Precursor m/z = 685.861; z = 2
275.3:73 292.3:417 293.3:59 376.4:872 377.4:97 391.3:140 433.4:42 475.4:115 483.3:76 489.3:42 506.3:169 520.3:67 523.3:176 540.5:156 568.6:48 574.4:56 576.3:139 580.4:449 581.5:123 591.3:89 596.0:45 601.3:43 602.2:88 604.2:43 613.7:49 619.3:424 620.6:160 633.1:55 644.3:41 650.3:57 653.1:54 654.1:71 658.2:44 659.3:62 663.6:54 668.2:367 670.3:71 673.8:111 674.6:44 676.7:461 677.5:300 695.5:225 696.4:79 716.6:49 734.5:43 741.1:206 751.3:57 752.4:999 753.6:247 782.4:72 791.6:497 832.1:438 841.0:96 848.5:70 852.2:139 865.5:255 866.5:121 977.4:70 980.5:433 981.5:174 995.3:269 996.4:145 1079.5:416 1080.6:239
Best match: YQVDLGDGFK(+229.16)
Probability: 99%
Alternative assignments: none
Chemical formula: C60[13C]4H96N13[15N]O19
Explained intensity: 71%
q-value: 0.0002
Protein match: VPS10 domain-containing receptor SorCS2 (Sorcs2, Q9EPR5)
Marked peaks: 275.3 b2-NH3, 292.3 b2, 376.4 y1, 377.4 y1 M+1, 391.3 b3, 433.4 y6^2, 489.3 b4-NH3, 506.3 b4, 523.3 y2, 540.5 y8^2, 580.4 y3, 581.5 y3 M+1, 601.3 b5-H2O, 602.2 b5-NH3, 619.3 b5, 658.2 b6-H2O, 659.3 b6-NH3, 676.7 precursor-H2O^2, 695.5 y4, 696.4 y4 M+1, 734.5 y5-H2O, 752.4 y5, 753.6 y5 M+1, 791.6 b7, 865.5 y6, 866.5 y6 M+1, 977.4 b9-H2O, 980.5 y7, 981.5 y7 M+1, 995.3 b9, 996.4 b9 M+1, 1079.5 y8, 1080.6 y8 M+1

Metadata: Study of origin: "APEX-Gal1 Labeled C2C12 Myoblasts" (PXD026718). Species sampled: Mus musculus. Recorded for this sample: strain: C2C12; material: myoblast cells; treatment: APEX-galectin-1 proximity labeling; extract: streptavidin enrichment of biotinylated proteins. Cleavage enzyme: trypsin. These are CID spectra acquired on Orbitrap Fusion. Fragment tolerance: 0.5 m/z.